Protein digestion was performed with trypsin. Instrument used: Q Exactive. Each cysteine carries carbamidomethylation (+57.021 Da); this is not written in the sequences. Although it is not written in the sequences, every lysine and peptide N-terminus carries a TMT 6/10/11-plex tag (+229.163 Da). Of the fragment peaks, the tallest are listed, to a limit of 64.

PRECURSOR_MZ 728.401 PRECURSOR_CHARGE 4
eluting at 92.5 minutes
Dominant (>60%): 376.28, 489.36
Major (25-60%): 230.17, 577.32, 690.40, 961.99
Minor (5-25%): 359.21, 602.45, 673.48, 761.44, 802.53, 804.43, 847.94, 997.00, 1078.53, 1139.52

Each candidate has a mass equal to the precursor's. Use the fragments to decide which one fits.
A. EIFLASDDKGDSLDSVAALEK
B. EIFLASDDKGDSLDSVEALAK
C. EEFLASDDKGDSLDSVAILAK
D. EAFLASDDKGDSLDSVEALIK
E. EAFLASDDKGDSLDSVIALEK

Result: D, EAFLASDDKGDSLDSVEALIK. Count the b and y ions that match: 2 for A, 2 for B, 3 for C, 13 for D and 10 for E.

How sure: high, 99%
Assignments:
tag ion 230.17
b1 359.21
y1 376.28
y2 489.36
b3 577.32
y3 602.45
y4 673.48
b4 690.40
b5 761.44
y5 802.53
b11(2+) 804.43
b12(2+) 847.94
b14(2+) 961.99
b15-NH3(2+) 997.00
b8 1078.53